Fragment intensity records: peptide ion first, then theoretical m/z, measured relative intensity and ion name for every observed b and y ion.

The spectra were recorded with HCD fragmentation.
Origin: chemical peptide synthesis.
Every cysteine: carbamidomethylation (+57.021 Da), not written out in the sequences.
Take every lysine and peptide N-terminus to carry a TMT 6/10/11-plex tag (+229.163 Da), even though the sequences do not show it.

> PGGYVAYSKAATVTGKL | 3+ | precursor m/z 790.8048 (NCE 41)
132.10(1212) y1;384.24(2122) b2;441.27(4243) b3;489.36(4243) y2;546.38(5757) y3;604.33(10000) b4
647.43(8184) y4;691.40(5757) b9²⁺;703.40(7881) b5;717.46(2424) y10²⁺;726.92(3940) b10²⁺;746.50(3333) y5
762.43(4243) b11²⁺;774.43(6665) b6;812.96(3333) b12²⁺;834.51(2122) y12²⁺;847.55(4243) y6;918.58(4243) y7
937.50(3940) b7;941.53(1515) b15²⁺;989.62(3635) y8;1024.53(1818) b8

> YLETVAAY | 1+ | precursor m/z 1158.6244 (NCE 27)
393.23(1500) b1;506.32(1801) b2;635.36(3799) b3;736.41(5400) b4;835.48(9102) b5;906.51(10000) b6
977.55(8398) b7

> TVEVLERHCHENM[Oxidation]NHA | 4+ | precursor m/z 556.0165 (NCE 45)
227.11(2900) y2;331.22(5000) b1;341.16(400) y3;389.15(200) y9³⁺;430.29(5601) b2;497.60(400) b10³⁺
528.82(3101) b7²⁺;540.61(500) b11³⁺;559.33(10000) b3;578.62(800) b12³⁺;597.35(1500) b8²⁺;602.24(300) y5
658.40(3201) b4;677.36(1899) b9²⁺;745.89(700) b10²⁺;771.48(1200) b5;810.41(200) b11²⁺;900.52(1100) b6
1056.63(300) b7

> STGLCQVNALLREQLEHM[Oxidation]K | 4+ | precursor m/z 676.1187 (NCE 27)
330.69(526) y3²⁺;588.36(526) b4;660.37(10000) y3;863.98(526) y12²⁺

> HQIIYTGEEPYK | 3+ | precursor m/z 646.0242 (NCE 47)
184.12(200) b1²⁺;248.15(3899) b2²⁺;304.69(2100) b3²⁺;318.70(400) y3²⁺;361.23(400) b4²⁺;367.23(5801) b1
376.28(5601) y1;495.29(10000) b2;539.34(4099) y2;608.37(5298) b3;636.39(3601) y3;721.46(1600) b4
765.43(200) y4;884.52(200) b5;951.50(100) y6

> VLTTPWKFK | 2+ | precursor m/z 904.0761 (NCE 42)
329.24(10000) b1;376.28(3101) y1;442.32(5298) b2;523.34(3201) y2;543.37(4500) b3;582.37(1300) y5²⁺
632.89(400) y6²⁺;642.91(500) b7²⁺;644.42(2700) b4;716.44(200) b8²⁺;739.96(200) y8²⁺;880.60(2000) y3
927.55(500) b6;1066.68(700) y4;1163.73(3999) y5;1264.78(700) y6;1284.81(300) b7;1365.83(600) y7
1478.91(600) y8

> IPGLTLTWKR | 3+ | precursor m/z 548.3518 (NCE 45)
175.12(5200) y1;266.69(200) y2²⁺;343.25(10000) b1;359.73(300) y3²⁺;440.31(200) b2;466.80(400) y5²⁺
497.33(4500) b3;517.32(400) y6²⁺;532.38(500) y2;573.86(300) y7²⁺;602.37(1000) y8²⁺;610.41(3101) b4
650.90(7500) y9²⁺;711.46(1899) b5;718.46(700) y3;819.50(1100) y4;824.54(400) b6;925.59(300) b7
932.59(800) y5;1033.64(1000) y6;1203.74(1000) y8;1300.79(1200) y9

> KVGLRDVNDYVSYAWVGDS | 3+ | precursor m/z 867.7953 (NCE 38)
106.05(400) y1;221.08(1000) y2;278.10(300) y3;294.22(100) b1²⁺;377.17(500) y4;506.86(300) b5²⁺
563.25(200) y5;564.37(1500) b6²⁺;587.43(700) b1;670.92(400) b8²⁺;686.50(300) b2;728.44(10000) b9²⁺
809.97(3999) b10²⁺;859.50(3501) b11²⁺;903.02(5000) b12²⁺;984.55(2700) b13²⁺;1020.07(2700) b14²⁺;1113.11(200) b15²⁺

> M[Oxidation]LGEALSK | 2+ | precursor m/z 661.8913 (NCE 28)
376.28(6099) y1;377.21(10000) b1;463.31(8701) y2;490.29(4299) b2;547.31(1400) b3;576.39(5098) y3
647.43(6802) y4;676.35(3301) b4;747.39(1400) b5;776.47(1300) y5;833.49(5200) y6;860.47(1400) b6
946.58(4099) y7

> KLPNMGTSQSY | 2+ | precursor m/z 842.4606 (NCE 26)
182.08(300) y1;269.11(300) y2;397.17(300) y3;484.20(200) y4;521.83(900) b5²⁺;550.34(900) b6²⁺
587.43(1801) b1;600.86(2200) b7²⁺;642.27(300) y6;644.38(2600) b8²⁺;700.51(2900) b2;708.41(9502) b9²⁺
751.92(10000) b10²⁺;773.31(300) y7;911.61(1200) b4;984.41(2000) y9;1042.65(900) b5;1097.49(900) y10
1099.67(800) b6;1200.72(1300) b7;1287.75(1000) b8;1415.81(300) b9

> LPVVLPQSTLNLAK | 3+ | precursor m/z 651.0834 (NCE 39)
343.25(2500) b1;376.28(3201) y1;440.31(200) b2;447.31(6099) y2;539.38(2000) b3;560.40(1899) y3
600.86(200) y9²⁺;638.44(6699) b4;657.40(600) y10²⁺;674.44(3799) y4;751.53(10000) b5;787.52(900) y5
888.57(500) y6;975.60(800) y7;976.64(700) b7;1164.72(100) b9;1200.71(200) y9

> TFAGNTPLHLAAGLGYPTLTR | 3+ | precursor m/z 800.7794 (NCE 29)
175.12(700) y1;331.22(300) b1;478.29(200) b2;490.30(100) y4;549.32(600) b3;584.82(10000) b9²⁺
587.35(1600) y5;606.34(500) b4;641.36(5498) b10²⁺;676.88(5200) b11²⁺;685.38(1600) y13²⁺;712.40(3201) b12²⁺
720.39(1400) b5;740.91(1899) b13²⁺;741.92(400) y14²⁺;750.41(1000) y6;790.45(700) y15²⁺;797.45(900) b14²⁺
807.44(3601) y7;821.44(3601) b6;825.96(900) b15²⁺;907.49(500) b16²⁺;918.49(200) b7;920.52(1300) y8
926.51(200) y18²⁺;977.54(4900) y9;1031.57(7598) b8;1035.56(200) y20²⁺;1048.58(5298) y10;1119.62(8799) y11
1168.63(200) b9;1232.70(5098) y12;1369.76(1100) y13;1482.84(200) y14;1579.90(300) y15

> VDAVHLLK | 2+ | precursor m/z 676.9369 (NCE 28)
329.24(3799) b1;370.26(400) y4²⁺;376.22(500) b5²⁺;376.28(7598) y1;432.76(400) b6²⁺;444.27(10000) b2
489.36(6699) y2;512.82(1200) y7²⁺;515.30(3799) b3;602.44(5601) y3;614.37(8999) b4;739.50(8901) y4
751.43(5000) b5;838.57(1801) y5;864.51(3401) b6;909.61(5200) y6;977.60(2700) b7;1024.64(2700) y7